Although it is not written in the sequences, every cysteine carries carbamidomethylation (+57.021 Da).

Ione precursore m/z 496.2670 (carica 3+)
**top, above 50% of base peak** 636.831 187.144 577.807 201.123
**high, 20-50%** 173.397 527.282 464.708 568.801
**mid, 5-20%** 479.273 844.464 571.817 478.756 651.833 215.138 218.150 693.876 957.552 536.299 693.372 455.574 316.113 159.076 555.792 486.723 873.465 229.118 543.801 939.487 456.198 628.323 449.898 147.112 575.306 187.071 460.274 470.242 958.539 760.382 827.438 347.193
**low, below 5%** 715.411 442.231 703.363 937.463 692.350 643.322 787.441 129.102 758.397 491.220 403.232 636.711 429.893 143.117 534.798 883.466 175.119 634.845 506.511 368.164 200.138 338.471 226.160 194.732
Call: TLDAELGNLRQEK
Assignment confidence: secure
Other candidates: -
Modified residues: none; Calculated mass: 1485.7787 Da; Precursor error: +0.3 ppm; Explained intensity: 38%; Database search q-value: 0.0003; Protein's organism: Ferrimicrobium acidiphilum; Neutral mass: 1485.779 Da; Order not fixed by the main ion series: D3-A4, N8-E12
Ion assignments: 129.10 is y1-H2O, 147.11 is y1, 187.14 is a2, 215.14 is b2, 316.11 is int DAE, 479.27 is y8^2, 534.80 is y9-H2O^2, 543.80 is y9^2, 628.32 is y11-NH3^2, 636.83 is y11^2, 643.32 is b6, 693.37 is y12^2, 693.88 is y12^2 13C, 787.44 is y6, 827.44 is y7-NH3, 844.46 is y7, 957.55 is y8

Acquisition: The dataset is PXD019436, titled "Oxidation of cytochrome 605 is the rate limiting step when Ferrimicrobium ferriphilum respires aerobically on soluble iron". The specimen is from Ferrimicrobium acidiphilum DSM 19497. Sample details: run type: fraction series; strain: DSM 19497; material: cells; fraction: basic reverse phase fraction 06. The proteins underwent trypsin digestion. Data were collected with HCD fragmentation on Orbitrap Fusion.